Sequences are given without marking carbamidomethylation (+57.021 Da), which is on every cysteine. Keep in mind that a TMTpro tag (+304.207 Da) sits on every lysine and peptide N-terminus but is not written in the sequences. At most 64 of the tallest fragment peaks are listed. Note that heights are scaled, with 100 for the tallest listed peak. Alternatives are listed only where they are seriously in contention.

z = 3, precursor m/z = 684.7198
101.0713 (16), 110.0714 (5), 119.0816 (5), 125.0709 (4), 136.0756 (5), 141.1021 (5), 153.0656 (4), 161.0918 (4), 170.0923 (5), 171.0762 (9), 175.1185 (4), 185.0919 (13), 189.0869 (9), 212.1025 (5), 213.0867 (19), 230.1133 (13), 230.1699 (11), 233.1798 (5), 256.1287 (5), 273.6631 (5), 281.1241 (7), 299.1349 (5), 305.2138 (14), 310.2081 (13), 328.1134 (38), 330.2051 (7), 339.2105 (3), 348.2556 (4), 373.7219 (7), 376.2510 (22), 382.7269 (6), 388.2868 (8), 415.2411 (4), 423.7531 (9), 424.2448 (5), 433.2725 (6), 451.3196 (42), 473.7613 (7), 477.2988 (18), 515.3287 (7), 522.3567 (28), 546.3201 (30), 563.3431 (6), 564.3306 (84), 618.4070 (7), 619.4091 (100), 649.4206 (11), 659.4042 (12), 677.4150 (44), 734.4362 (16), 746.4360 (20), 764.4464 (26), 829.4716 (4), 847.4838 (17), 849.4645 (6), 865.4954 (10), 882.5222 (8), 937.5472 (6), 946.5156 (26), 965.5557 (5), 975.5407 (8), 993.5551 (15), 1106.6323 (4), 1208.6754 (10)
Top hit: ATSISTQLPDDPAK (99%)
Modifications: only the fixed ones; Elemental formula: C77[13C]14H152N18[15N]4O30; Theoretical neutral mass: 2051.1396 Da; Mass error: -1.0 ppm; Share of listed intensity explained: 80%; Backbone bonds with an ion: 13 of 13; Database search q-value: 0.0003; Species: Homo sapiens; Order not shown by the fragments: none
Interpreted peaks: 619.4091 -> y3+; 564.3306 -> b3+; 677.4150 -> b4+; 451.3196 -> y1+; 328.1134 -> int(PDD); 546.3201 -> b3-H2O+; 522.3567 -> y2+; 764.4464 -> b5+; 946.5156 -> y6+; 376.2510 -> b1+; 746.4360 -> b5-H2O+; 213.0867 -> int(PD); 477.2988 -> b2+; 847.4838 -> b6-H2O+; 734.4362 -> y4+; 101.0713 -> immonium Q; 993.5551 -> b7+; 305.2138 -> whole tag; 310.2081 -> y3++; 230.1133 -> int(TQ); 185.0919 -> int(PD-CO); 659.4042 -> b4-H2O+; 649.4206 -> a4+; 865.4954 -> b6+; 189.0869 -> int(TS); 171.0762 -> int(TS-H2O); 975.5407 -> b7-H2O+; 473.7613 -> y6++; 849.4645 -> y5+; 965.5557 -> a7+; 212.1025 -> int(TQ-H2O); 348.2556 -> a1+; 1106.6323 -> b8+; 161.0918 -> int(TS-CO)

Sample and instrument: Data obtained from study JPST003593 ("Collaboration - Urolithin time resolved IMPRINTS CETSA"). The sample originates from Homo sapiens. Sample conditions: strain: HEK293; material: cells; fraction: 8. The digest was prepared with trypsin. Fragmentation was carried out by HCD, with Q Exactive as the instrument.